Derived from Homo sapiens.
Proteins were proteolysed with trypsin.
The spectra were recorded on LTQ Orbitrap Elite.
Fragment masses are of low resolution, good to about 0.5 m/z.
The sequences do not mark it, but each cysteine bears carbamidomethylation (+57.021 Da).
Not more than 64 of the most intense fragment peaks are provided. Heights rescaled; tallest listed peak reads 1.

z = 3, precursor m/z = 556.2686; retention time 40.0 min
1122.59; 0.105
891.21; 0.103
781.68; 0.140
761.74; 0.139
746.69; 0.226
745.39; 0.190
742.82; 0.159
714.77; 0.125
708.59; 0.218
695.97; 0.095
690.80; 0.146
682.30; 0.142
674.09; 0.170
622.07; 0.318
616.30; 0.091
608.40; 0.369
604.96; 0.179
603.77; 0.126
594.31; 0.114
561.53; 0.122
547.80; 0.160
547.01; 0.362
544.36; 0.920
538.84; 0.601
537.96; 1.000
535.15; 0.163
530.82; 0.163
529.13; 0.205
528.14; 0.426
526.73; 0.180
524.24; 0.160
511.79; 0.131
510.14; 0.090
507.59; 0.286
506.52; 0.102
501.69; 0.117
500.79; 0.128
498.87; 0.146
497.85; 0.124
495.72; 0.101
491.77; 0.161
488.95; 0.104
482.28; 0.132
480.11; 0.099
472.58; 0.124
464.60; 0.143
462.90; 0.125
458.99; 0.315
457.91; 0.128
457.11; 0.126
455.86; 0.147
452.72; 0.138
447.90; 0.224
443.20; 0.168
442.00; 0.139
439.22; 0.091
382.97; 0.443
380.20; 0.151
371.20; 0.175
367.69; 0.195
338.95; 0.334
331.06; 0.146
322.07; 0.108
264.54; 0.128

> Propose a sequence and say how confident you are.
- RFSHSGSYSSHISSK | very likely

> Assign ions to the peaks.
mz,ion
380.20,b7++
526.73,y10++
528.14,b4+
608.40,b11-H2O++
682.30,y13++
745.39,y7+

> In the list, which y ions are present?
y7, y10 and y13.

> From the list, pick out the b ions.
b4 and b7.

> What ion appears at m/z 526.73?
At m/z 526.73 the ion is y10++, which denotes the last 10 residues (GSYSSHISSK), charge 2+.